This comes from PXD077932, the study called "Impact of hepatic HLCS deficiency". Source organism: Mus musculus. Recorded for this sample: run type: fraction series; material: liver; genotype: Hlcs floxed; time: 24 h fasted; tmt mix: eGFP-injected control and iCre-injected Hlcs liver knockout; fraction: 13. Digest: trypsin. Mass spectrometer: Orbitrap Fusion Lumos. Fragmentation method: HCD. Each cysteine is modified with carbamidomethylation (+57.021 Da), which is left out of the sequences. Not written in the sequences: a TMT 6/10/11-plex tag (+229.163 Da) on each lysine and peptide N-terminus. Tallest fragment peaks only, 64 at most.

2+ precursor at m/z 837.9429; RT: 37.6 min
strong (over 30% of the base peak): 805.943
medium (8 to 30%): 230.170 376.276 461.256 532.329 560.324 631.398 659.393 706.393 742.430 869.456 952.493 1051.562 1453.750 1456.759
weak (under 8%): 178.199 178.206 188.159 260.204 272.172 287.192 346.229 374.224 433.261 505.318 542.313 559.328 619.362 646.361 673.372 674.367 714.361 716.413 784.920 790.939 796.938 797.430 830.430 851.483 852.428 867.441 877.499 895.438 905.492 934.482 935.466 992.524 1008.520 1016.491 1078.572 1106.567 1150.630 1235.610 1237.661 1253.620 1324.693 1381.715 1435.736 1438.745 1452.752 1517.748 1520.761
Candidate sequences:
- GSSVVM(+15.99)YSNEK - 99%
Formula: C66[13C]8H121N15[15N]2O24S
Explained intensity: 75%
Cleavages seen: 10 of 10
Protein match: Sphingosine-1-phosphate lyase 1 (Sgpl1, Q8R0X7)
Protein positions: 360-370
Observed mass: 1673.871 Da
Residues whose order the peaks leave open: none
Assignments:
  230.170 tag ion
  287.192 b1
  346.229 a2
  374.224 b2
  376.276 y1
  433.261 a3
  461.256 b3
  505.318 y2
  532.329 a4
  542.313 b4-H2O
  560.324 b4
  619.362 y3
  631.398 a5
  659.393 b5
  706.393 y4
  742.430 b6-CH4SO
  805.943 precursor-CH4SO^2+
  852.428 y5-NH3
  869.456 y5
  905.492 b7-CH4SO
  952.493 y6-CH4SO
  992.524 b8-CH4SO
  1016.491 y6
  1051.562 y7-CH4SO
  1106.567 b9-CH4SO
  1150.630 y8-CH4SO
  1235.610 b10-CH4SO
  1237.661 y9-CH4SO
  1324.693 y10-CH4SO